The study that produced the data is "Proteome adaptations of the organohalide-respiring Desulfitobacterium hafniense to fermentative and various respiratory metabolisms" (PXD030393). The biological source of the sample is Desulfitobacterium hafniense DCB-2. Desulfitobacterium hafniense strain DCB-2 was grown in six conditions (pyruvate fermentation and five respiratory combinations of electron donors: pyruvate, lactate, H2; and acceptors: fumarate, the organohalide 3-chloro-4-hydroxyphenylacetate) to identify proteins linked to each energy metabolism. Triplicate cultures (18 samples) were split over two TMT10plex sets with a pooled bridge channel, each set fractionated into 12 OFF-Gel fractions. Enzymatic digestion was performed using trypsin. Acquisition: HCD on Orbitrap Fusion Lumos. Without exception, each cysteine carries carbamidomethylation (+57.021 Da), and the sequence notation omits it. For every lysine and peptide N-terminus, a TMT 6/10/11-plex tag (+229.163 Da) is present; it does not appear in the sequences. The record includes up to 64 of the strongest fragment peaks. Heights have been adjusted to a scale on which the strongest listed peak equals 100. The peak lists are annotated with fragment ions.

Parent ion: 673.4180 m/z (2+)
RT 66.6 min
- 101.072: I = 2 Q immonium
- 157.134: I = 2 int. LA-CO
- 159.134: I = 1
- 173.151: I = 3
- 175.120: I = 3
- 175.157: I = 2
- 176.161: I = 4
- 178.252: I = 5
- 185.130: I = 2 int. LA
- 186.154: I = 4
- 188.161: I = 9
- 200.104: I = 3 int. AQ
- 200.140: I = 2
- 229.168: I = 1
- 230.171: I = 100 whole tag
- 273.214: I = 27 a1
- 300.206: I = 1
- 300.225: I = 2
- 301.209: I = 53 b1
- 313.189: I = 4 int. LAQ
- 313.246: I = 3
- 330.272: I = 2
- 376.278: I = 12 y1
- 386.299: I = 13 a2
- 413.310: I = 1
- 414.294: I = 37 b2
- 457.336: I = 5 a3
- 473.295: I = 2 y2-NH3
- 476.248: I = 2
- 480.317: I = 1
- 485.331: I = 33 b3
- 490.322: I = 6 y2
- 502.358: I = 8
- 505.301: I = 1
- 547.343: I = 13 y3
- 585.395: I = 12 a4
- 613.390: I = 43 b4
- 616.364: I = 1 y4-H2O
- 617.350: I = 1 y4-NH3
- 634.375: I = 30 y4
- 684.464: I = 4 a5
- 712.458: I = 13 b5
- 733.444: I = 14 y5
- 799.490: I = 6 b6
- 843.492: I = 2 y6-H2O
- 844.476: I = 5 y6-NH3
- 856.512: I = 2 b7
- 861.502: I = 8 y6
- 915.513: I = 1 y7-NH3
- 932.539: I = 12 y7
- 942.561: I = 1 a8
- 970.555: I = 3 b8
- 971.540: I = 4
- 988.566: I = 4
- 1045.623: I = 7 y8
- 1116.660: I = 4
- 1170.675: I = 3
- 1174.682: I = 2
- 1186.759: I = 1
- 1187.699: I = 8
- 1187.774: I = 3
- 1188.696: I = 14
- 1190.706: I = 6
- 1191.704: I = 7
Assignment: ALAQVSGNK, 99%
Mods: only the fixed ones | Precursor error: +6.2 ppm | Explained intensity: 81% | Bonds covered: 8 of 8 | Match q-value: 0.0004 | Protein: Cys-tRNA(Pro)/Cys-tRNA(Cys) deacylase (Dhaf_4879, B8G0D7) | Location: 77-85 | Measured neutral mass: 1344.821 Da | Stretches of unproven order: none